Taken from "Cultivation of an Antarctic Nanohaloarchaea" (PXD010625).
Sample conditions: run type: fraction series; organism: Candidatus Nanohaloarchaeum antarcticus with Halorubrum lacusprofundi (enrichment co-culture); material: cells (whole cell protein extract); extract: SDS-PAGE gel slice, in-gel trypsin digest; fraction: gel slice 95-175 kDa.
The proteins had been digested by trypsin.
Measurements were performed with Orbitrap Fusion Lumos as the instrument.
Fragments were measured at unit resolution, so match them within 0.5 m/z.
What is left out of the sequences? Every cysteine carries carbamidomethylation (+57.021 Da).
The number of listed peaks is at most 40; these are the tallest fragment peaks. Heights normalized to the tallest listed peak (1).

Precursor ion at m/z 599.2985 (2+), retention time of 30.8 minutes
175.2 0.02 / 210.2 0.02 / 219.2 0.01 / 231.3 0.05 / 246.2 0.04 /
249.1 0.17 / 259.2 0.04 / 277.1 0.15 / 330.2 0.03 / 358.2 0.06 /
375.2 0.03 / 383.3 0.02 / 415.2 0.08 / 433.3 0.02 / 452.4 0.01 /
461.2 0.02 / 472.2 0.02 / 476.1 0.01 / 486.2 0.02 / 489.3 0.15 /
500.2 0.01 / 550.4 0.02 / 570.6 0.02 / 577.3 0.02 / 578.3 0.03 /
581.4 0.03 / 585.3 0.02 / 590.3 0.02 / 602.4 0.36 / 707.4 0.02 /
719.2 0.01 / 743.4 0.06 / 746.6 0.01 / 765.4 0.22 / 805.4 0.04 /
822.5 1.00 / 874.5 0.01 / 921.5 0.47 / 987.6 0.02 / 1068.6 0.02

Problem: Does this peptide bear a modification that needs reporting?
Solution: No, none to report.

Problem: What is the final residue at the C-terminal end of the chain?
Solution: It is arginine (R).

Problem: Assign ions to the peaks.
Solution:
y1	175.2
y2	246.2
y3	375.2
y4	489.3
y5	602.4
y6	765.4
y6^2	383.3
y7	822.5
y8	921.5
y8^2	461.2
b2	277.1
b4	433.3
b2-18	259.2
b4-18	415.2
b5-18	578.3
a2	249.1

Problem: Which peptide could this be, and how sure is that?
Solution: EFVGYLNEAR - 0.99

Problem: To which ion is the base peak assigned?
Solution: The ion y7 accounts for m/z 822.5: the last 7 residues (GYLNEAR), charge 1+.

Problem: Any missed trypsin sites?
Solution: Zero missed sites.

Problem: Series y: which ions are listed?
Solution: y1, y2, y3, y4, y5, y6, y7 and y8.

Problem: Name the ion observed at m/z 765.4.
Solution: The signal at m/z 765.4 corresponds to y6, namely the last 6 residues (YLNEAR), charge 1+.